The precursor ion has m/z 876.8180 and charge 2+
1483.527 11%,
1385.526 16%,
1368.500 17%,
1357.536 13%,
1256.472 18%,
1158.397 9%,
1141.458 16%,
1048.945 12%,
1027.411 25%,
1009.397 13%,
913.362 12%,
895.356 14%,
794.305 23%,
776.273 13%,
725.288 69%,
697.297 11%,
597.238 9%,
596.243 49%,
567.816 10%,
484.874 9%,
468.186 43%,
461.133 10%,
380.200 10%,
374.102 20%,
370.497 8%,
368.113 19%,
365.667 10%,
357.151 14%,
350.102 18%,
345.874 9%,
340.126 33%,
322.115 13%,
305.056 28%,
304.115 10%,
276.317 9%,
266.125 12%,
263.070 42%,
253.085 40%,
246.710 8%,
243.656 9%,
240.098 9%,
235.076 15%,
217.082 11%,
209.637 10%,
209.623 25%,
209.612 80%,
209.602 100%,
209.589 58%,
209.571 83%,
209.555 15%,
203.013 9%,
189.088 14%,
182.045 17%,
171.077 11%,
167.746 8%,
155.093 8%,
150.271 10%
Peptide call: DSHQQESTNNDEDM[Oxidation]S [near certain, 99%]
Monoisotopic mass: 1751.6177 Da | Precursor error: +2.2 ppm | Matched intensity: 42% | Cleavages seen: 10 of 14 | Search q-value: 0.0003 | From protein: Proenkephalin-A (Penk, P22005) | Species: Mus musculus | Specificity: one end was not made by the enzyme | Stretches of unproven order: D1-H3, S7-T8, M14-S15
Fragment ions:
253.09	y2 +M[Oxidation]S
368.11	y3 +D
340.13	b3 +DSH
468.19	b4 +Q
596.24	b5 +Q
725.29	b6 +E
913.36	b8 +ST
1027.41	b9 +N
1141.46	b10 +N
1256.47	b11 +D
1385.53	b12 +E
189.09	y2-CH4SO
235.08	y2-H2O
304.12	y3-CH4SO
350.10	y3-H2O
776.27	y7-CH4SO
322.12	b3-H2O
794.31	b7-H2O
895.36	b8-H2O
1009.40	b9-H2O
1368.50	b12-NH3
1483.53	b13-NH3
1357.54	a12

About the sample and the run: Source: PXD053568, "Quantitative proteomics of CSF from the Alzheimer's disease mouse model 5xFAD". Origin (species): Mus musculus. Recorded for this sample: material: cerebrospinal fluid. Proteins were digested with trypsin. Acquisition: HCD on Q Exactive HF.